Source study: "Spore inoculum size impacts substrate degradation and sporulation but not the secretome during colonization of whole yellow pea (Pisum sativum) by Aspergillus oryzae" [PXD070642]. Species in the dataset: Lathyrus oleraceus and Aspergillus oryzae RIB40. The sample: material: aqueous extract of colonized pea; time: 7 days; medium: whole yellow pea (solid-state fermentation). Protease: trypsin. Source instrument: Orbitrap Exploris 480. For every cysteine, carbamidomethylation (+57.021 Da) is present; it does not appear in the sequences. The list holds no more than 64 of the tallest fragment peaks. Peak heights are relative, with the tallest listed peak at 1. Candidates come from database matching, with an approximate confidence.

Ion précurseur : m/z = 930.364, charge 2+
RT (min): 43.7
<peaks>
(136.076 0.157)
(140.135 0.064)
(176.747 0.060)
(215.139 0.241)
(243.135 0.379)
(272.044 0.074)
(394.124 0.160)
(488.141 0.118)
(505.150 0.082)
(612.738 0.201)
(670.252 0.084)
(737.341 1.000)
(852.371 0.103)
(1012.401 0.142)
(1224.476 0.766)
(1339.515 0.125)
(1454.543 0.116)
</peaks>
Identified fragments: y6 at 737.341 | y7 at 852.371 | y8 at 1012.401 | y10 at 1224.476 | y10²⁺ at 612.738 | y11 at 1339.515 | y11²⁺ at 670.252 | y12 at 1454.543 | b2 at 243.135 | a2 at 215.139 | YDD internal at 394.124 | imm Y at 136.076
Leading candidate: IEYDDPDCDPGFTCR (confidence 99%)
Modifications: only the fixed ones
Molecular formula: C77H110N20O30S2
Theoretical neutral mass: 1858.7138 Da
Protein: DNA, SC003 (AO090003000833, Q2UKF1)
Residues: 43-57
Taxon: Aspergillus oryzae
Neutral mass: 1858.713 Da